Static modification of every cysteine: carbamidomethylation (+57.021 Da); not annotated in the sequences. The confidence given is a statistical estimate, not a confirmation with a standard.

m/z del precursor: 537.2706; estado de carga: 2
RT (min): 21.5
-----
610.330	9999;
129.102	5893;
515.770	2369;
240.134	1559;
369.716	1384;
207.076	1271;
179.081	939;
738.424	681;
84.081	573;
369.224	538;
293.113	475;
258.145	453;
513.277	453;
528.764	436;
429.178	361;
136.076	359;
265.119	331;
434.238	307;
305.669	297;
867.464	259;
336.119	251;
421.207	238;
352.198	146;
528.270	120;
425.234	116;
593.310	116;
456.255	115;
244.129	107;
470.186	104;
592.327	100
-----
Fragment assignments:
y3	369.224
y4	456.255
y5	513.277
y6	610.330
y6++	305.669
y7	738.424
y7++	369.716
y8	867.464
y8++	434.238
b1	207.076
b2	336.119
y3-NH3	352.198
y6-NH3	593.310
y8-H2O++	425.234
a1	179.081
precursor-H2O++	528.270
precursor-NH3++	528.764
int. EK-H2O	240.134
int. EK	258.145
immonium K-NH3	84.081
immonium Y	136.076
Ranked matches:
- [Carbamyl]-YEKPGSPPR: strong
PTMs: carbamylation on the N-terminus
Calculated monoisotopic mass: 1072.5302 Da
Intensity explained: 67%
Cleavages seen: 6 of 8
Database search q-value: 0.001
Protein: Fibronectin (FN1, P02751)
Protein's organism: Homo sapiens

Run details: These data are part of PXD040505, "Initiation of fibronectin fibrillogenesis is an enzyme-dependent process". Taxon: Homo sapiens. Cleavage enzyme: trypsin. The fragmentation method was HCD.